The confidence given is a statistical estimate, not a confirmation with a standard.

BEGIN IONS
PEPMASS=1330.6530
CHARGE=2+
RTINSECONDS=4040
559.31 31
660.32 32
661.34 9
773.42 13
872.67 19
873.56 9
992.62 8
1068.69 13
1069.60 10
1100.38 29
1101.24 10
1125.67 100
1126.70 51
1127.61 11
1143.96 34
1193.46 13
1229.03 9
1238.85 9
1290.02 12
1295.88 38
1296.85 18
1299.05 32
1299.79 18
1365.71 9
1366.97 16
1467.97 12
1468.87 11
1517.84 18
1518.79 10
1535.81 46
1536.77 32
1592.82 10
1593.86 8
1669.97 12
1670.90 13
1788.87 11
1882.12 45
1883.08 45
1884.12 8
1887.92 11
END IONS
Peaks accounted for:
m/z 559.31: y(4)
m/z 660.32: y(5) +T
m/z 773.42: y(6) +L
m/z 872.67: y(7) +V
m/z 1068.69: y(9) +PV
m/z 1125.67: y(10) +G
m/z 1238.85: y(11) +I
m/z 1295.88: y(12) +G
m/z 1366.97: y(13) +A
m/z 1467.97: y(14) +T
m/z 1669.97: y(16) +SD
m/z 1882.12: y(18) +PD
m/z 1100.38: y(21)++ +GPY
m/z 1143.96: y(22)++ +S
m/z 1229.03: y(24)++ +GI
m/z 1193.46: b(12)
m/z 1365.71: b(14) +TA
m/z 1535.81: b(16) +GI
m/z 1592.82: b(17) +G
m/z 1788.87: b(19) +PV
m/z 1887.92: b(20) +V
m/z 1517.84: b(16)-H2O
m/z 661.34: y(5) M+1
m/z 873.56: y(7) M+1
m/z 1069.60: y(9) M+1
m/z 1126.70: y(10) M+1
m/z 1296.85: y(12) M+1
m/z 1468.87: y(14) M+1
m/z 1518.79: b(16)-H2O M+1
m/z 1536.77: b(16) M+1
m/z 1593.86: b(17) M+1
m/z 1670.90: y(16) M+1
m/z 1883.08: y(18) M+1
Best match: M(ox)GGISGPYPDSDTAGIGPVVLTPEWK - 99%
Formula: C119H182N28O39S | Calculated mass: 2659.2840 Da | Precursor mass error: +2.8 ppm | Matched intensity: 88% | Observed mass: 2659.291 Da

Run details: Sample conditions: run type: fraction series; organism: Methanosaeta and Candidatus Velamenicoccus archaeovorus (enrichment culture); material: cells; medium: methanogenic medium with limonene as carbon source; fraction: gel slice 10. Cleaved with trypsin. MS/MS on LTQ Orbitrap Velos, fragmentation by CID. Expect fragment mass errors of up to 0.5 m/z.